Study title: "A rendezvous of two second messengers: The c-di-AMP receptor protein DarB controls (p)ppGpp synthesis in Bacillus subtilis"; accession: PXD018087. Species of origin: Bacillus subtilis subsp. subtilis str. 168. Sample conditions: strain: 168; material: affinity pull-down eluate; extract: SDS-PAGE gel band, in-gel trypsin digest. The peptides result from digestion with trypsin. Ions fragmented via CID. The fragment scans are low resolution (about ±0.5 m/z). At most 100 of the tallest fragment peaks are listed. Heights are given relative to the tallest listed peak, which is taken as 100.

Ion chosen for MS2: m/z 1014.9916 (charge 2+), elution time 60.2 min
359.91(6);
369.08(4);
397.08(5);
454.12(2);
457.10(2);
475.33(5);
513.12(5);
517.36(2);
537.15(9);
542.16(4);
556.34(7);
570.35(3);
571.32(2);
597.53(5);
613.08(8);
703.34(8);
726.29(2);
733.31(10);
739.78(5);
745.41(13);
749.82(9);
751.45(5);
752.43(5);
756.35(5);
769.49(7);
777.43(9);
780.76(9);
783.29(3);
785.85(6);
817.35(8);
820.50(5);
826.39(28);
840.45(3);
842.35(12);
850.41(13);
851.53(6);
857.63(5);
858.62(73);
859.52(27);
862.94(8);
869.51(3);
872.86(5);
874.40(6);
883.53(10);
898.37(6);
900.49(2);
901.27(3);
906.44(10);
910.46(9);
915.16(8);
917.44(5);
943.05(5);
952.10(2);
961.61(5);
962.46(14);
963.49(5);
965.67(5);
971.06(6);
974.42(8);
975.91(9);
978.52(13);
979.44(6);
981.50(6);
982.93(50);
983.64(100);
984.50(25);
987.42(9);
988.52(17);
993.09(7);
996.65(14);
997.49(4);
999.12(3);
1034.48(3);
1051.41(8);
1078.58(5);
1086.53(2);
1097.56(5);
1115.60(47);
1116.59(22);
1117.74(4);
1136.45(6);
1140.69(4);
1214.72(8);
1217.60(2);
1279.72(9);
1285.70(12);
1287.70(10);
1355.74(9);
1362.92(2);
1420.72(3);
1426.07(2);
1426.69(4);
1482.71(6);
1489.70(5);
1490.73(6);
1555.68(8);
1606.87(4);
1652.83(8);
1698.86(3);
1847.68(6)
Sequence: AELPEGM[Oxidation]AVHQVFEEQAK 0.99
Mods: oxidation on M7
Elemental formula: C88H137N23O30S
Backbone bonds with an ion: 11 of 17
Source protein: Surfactin synthase subunit 2 (srfAB, Q04747)
Stretches of unproven order: A1-E2, P4-E5, G6-M7, F13-E14, Q16-K18
Identified fragments: {"475.33": "y4", "726.29": "b7-H2O", "733.31": "y6-H2O", "745.41": "y13²⁺", "751.45": "y6", "842.35": "b15²⁺", "850.41": "y7", "851.53": "y7 iso1", "858.62": "y15²⁺", "915.16": "y16²⁺", "961.61": "y8-NH3", "978.52": "y8", "979.44": "y8 iso1", "1051.41": "b10", "1097.56": "y9-H2O", "1115.60": "y9", "1116.59": "y9 iso1", "1214.72": "y10", "1285.70": "y11", "1489.70": "y13", "1698.86": "y15-NH3"}